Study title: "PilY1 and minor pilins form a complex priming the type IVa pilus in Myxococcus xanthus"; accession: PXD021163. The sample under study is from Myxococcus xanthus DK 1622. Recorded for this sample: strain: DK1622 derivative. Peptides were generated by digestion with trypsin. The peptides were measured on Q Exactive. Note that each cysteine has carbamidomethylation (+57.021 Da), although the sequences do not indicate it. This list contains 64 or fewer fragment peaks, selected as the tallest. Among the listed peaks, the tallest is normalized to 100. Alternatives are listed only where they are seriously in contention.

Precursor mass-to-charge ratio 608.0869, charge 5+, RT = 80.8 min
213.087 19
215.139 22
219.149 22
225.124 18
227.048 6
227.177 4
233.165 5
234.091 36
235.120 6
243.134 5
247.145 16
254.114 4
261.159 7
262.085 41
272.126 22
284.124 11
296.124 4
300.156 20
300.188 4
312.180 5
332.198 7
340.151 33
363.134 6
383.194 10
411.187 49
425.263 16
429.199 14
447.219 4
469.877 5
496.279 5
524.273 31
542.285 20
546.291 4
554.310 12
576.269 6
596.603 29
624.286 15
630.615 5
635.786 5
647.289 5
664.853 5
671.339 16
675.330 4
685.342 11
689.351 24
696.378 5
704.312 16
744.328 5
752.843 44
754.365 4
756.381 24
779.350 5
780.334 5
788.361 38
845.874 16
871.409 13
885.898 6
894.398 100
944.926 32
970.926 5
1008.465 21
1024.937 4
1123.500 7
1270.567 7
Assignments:
- 312.18: y2
- 425.26: y3
- 554.31: y4
- 685.34: y5
- 756.38: y6
- 871.41: y7
- 1008.47: y8
- 1123.50: y9
- 1270.57: y10
- 635.79: y10++
- 704.31: y11++
- 469.88: y11+++
- 752.84: y12++
- 788.36: y13++
- 845.87: y14++
- 894.40: y15++
- 596.60: y15+++
- 944.93: y16++
- 1024.94: y17++
- 243.13: b2
- 429.20: b4
- 542.29: b5
- 689.35: b6
- 744.33: y12-NH3++
- 779.35: y13-H2O++
- 885.90: y15-NH3++
- 225.12: b2-H2O
- 340.15: b3-H2O
- 411.19: b4-H2O
- 524.27: b5-H2O
- 671.34: b6-H2O
- 215.14: a2
- 213.09: internal-PD
- 219.15: internal-FV-CO
- 233.17: internal-LF-CO
- 234.09: internal-TC-CO
- 235.12: internal-PH
- 247.15: internal-FV
- 261.16: internal-LF
- 262.09: internal-TC
- 284.12: internal-PDA
- 300.16: internal-LDA
- 332.20: internal-ALF
- 363.13: internal-TCT
Call: ELDALFVVTCTPDAPHFN[Deamidated]HDAMELHR
Confidence: 99%
Lower-ranked matches: none
Mods: deamidation on N18; Calculated monoisotopic mass: 3035.3906 Da; Error: +2.5 ppm; Backbone bonds with an ion: 20 of 25; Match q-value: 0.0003; Protein's organism: Myxococcus xanthus; Order taken from the database: E1-L2, D3-A4, V7-T9, H25-R26